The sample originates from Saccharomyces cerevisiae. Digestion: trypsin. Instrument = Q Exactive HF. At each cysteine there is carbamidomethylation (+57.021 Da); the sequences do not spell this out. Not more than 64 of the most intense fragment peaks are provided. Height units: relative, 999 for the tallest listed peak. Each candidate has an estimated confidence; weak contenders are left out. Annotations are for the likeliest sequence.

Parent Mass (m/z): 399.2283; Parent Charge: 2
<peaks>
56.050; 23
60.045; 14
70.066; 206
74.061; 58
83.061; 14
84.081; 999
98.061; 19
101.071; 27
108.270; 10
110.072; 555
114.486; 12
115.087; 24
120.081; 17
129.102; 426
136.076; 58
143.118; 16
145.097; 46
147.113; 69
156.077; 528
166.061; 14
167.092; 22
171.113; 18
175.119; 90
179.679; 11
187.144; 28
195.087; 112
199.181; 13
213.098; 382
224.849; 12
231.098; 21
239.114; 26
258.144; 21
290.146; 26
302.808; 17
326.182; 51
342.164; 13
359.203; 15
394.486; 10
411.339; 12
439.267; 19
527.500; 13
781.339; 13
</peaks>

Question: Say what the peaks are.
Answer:
- y1, 156.077
- y2, 213.098
- y3, 326.182
- y4, 439.267
- b2, 258.144
- y2-H2O, 195.087
- b3-NH3, 342.164
- Imm-T, 74.061
- Imm-K-NH3, 84.081
- Imm-H, 110.072

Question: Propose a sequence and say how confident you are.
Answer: KETLIGH (firm)

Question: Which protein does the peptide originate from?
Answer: Polyamine N-acetyltransferase 1 (PAA1, Q12447), residues 70 to 76.

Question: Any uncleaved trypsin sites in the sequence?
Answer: The peptide has 1, after K1.

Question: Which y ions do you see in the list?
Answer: y1, y2, y3 and y4.

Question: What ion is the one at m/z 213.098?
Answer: Peak at m/z 213.098, assigned y2: the last 2 residues (GH), charge 1+.